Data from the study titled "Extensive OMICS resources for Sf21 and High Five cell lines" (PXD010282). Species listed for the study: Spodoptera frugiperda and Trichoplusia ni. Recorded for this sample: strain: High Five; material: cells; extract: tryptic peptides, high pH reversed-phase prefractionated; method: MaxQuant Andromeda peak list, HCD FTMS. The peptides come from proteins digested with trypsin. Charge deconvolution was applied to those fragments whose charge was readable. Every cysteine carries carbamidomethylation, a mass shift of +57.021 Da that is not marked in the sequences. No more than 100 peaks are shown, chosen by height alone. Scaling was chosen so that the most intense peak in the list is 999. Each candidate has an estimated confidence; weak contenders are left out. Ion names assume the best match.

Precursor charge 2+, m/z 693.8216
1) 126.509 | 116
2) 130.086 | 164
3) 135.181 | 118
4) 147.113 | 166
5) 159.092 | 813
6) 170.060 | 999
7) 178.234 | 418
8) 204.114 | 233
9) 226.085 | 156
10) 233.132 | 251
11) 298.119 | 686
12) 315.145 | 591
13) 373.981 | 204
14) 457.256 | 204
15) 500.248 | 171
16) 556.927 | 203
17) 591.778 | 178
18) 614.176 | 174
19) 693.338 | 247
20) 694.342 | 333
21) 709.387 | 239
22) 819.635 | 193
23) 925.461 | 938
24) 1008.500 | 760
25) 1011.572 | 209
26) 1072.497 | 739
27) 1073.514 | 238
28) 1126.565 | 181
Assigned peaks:
m/z 130.086: y1-NH3
m/z 147.113: y1
m/z 159.092: immonium W
m/z 298.119: b2-NH3
m/z 315.145: b2
m/z 591.778: y10-H2O 2+
m/z 709.387: y6
m/z 925.461: y8
m/z 1008.500: y9-CH4SO
m/z 1072.497: y9
Peptide matches:
  WQM(+15.99)SESFTQVK, 90%
Modified residues: oxidation on M3
Chemical formula: C61H91N15O20S
Theoretical neutral mass: 1385.6286 Da
Precursor mass error: +0.1 ppm
Share of listed intensity explained: 53%
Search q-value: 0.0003
Measured neutral mass: 1385.629 Da